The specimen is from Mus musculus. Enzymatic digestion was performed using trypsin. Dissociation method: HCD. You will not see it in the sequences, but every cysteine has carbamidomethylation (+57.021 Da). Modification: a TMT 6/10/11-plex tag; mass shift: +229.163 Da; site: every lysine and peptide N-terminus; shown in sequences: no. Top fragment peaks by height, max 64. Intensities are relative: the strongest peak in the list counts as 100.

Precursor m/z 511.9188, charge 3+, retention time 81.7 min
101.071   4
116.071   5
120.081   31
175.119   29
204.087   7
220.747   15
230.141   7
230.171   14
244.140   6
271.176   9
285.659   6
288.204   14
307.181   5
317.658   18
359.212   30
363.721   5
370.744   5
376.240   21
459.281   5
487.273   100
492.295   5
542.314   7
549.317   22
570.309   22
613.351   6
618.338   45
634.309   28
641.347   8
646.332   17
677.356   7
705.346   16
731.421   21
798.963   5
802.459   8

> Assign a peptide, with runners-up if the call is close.
EQM(+15.99)AIS(+79.97)GGFIR (prob. 99%)

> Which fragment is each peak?
175.12: y1 | 288.20: y2 | 492.30: y4 | 549.32: y5 | 359.21: b1 | 487.27: b2 | 634.31: b3 | 705.35: b4 | 271.18: y2-NH3 | 618.34: y6-H3PO4 | 731.42: y7-H3PO4 | 802.46: y8-H3PO4 | 570.31: b3-CH4SO | 641.35: b4-CH4SO | 459.28: a2 | 677.36: a4 | 101.07: immonium Q | 120.08: immonium F | 230.17: intact tag

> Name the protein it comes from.
Synaptosomal-associated protein 25 (Snap25, P60879), residues 125 to 135.